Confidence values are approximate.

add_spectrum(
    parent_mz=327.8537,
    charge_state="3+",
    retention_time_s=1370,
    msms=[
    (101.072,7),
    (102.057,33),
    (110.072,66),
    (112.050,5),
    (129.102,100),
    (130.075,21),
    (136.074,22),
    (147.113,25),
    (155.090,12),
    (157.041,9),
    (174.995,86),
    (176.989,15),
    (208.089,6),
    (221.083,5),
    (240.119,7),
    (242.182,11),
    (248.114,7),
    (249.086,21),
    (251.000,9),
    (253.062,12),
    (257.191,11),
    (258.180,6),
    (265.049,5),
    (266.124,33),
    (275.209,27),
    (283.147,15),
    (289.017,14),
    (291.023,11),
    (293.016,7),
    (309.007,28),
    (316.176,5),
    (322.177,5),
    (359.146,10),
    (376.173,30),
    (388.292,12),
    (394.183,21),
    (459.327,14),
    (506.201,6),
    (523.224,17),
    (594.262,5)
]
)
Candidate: HQQEAIKK (prob. 50%); else HQQEALKK (prob. 50%)
Mass alone cannot separate the I and L versions.
Peak assignments, taking the likeliest candidate: [(101.072, "imm. Q"), (110.072, "imm. H"), (129.102, "y1-H2O"), (147.113, "y1"), (248.114, "b2-H2O"), (258.180, "y2-NH3"), (266.124, "b2"), (275.209, "y2"), (322.177, "precursor-NH3^3"), (376.173, "b3-H2O"), (388.292, "y3"), (394.183, "b3"), (459.327, "y4"), (506.201, "b4-NH3"), (523.224, "b4"), (594.262, "b5")]

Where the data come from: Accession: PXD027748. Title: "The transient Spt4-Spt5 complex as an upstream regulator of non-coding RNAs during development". Taxon: Paramecium tetraurelia. Experimental condition: material: whole-cell extract; time: beginning of sexual cycle (meiosis); medium: WGP medium, then starved; extract: anti-FLAG immunoprecipitate. The digesting enzyme was trypsin. Instrument | Q Exactive.